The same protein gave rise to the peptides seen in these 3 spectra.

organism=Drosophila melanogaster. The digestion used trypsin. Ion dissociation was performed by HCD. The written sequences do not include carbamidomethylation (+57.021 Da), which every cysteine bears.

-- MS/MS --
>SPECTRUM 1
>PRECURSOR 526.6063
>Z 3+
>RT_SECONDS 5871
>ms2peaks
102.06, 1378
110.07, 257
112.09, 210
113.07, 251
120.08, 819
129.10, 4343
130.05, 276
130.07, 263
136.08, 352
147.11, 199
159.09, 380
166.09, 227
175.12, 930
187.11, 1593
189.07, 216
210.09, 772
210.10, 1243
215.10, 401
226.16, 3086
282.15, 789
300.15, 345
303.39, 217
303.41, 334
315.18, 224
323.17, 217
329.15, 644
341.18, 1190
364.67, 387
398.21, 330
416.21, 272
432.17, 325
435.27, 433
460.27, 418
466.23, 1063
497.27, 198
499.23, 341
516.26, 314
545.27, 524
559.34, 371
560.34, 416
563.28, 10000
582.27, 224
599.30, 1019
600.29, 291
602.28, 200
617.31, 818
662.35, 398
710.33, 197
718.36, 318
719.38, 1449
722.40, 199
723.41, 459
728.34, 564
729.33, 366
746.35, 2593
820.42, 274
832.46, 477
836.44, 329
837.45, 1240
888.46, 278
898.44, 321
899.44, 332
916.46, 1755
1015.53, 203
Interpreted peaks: {"166.09": "y(1) +F", "466.23": "y(4) +KDG", "563.28": "y(5) +P", "282.15": "y(5)++", "662.35": "y(6) +V", "719.38": "y(7) +G", "832.46": "y(8) +L", "315.18": "b(2) +KW", "516.26": "b(4) +SN", "617.31": "b(5) +T", "746.35": "b(6) +E", "916.46": "b(8) +LG", "1015.53": "b(9) +V", "545.27": "y(5)-H2O", "499.23": "b(4)-NH3", "599.30": "b(5)-H2O", "300.15": "b(5)-H2O++", "728.34": "b(6)-H2O", "729.33": "b(6)-NH3", "364.67": "b(6)-H2O++", "898.44": "b(8)-H2O", "899.44": "b(8)-NH3", "718.36": "a(6)", "888.46": "a(8)", "226.16": "PK internal", "341.18": "PKD internal", "398.21": "PKDG internal", "432.17": "SNTE internal", "102.06": "E immonium", "120.08": "F immonium", "159.09": "W immonium"}
Top hit: KWSNTELGVPKDGF (confidence 0.99)

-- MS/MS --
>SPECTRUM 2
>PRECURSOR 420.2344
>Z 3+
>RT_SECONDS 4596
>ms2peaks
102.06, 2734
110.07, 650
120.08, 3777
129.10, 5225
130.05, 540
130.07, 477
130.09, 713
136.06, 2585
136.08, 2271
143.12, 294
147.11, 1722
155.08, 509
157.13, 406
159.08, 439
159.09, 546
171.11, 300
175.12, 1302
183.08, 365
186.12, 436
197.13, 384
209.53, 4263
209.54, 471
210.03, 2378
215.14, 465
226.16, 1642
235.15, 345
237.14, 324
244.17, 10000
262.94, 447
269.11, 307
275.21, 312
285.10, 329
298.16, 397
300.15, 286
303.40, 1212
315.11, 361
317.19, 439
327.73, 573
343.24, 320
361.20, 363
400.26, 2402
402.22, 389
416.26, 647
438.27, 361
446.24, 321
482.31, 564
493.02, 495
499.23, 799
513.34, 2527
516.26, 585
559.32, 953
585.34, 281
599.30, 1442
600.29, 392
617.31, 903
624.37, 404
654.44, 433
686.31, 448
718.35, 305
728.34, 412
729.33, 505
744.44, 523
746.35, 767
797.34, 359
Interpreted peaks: {"147.11": "y(1) +K", "244.17": "y(2) +P", "343.24": "y(3) +V", "400.26": "y(4) +G", "513.34": "y(5) +L", "402.22": "b(3) +KWS", "516.26": "b(4) +N", "617.31": "b(5) +T", "746.35": "b(6) +E", "129.10": "y(1)-H2O", "130.09": "y(1)-NH3", "226.16": "y(2)-H2O", "624.37": "y(6)-H2O", "298.16": "b(2)-NH3", "499.23": "b(4)-NH3", "599.30": "b(5)-H2O", "300.15": "b(5)-H2O++", "728.34": "b(6)-H2O", "729.33": "b(6)-NH3", "718.35": "a(6)", "102.06": "E immonium", "159.09": "W immonium"}
Top hit: KWSNTELGVPK (confidence 0.99)

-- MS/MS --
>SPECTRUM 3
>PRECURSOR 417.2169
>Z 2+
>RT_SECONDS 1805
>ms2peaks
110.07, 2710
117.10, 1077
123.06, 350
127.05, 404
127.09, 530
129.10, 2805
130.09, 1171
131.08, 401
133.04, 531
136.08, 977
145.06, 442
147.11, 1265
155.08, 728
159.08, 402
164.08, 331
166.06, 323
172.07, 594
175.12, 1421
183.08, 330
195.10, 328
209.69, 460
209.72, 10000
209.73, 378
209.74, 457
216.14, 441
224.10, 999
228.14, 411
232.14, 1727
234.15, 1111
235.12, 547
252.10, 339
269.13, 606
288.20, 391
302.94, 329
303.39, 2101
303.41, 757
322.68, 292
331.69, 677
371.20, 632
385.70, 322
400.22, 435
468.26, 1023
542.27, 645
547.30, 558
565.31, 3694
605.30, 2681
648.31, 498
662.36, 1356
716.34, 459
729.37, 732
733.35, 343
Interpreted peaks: {"147.11": "y(1) +K", "234.15": "y(2) +S", "371.20": "y(3) +H", "468.26": "y(4) +P", "565.31": "y(5) +P", "662.36": "y(6) +P", "331.69": "y(6)++", "172.07": "b(2) +NG", "269.13": "b(3) +P", "129.10": "y(1)-H2O", "130.09": "y(1)-NH3", "216.14": "y(2)-H2O", "547.30": "y(5)-H2O", "322.68": "y(6)-H2O++", "252.10": "b(3)-NH3", "110.07": "H immonium"}
Top hit: NGPPPHSK (confidence 0.90)

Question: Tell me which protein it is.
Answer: GEO11417p1 (ND-AGGG, Q7PL91).

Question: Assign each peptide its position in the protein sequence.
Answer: NGPPPHSK (35-42), KWSNTELGVPK (81-91), KWSNTELGVPKDGF (81-94).

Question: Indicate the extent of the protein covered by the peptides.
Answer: The coverage comes to 22 of 94 residues, or 23%.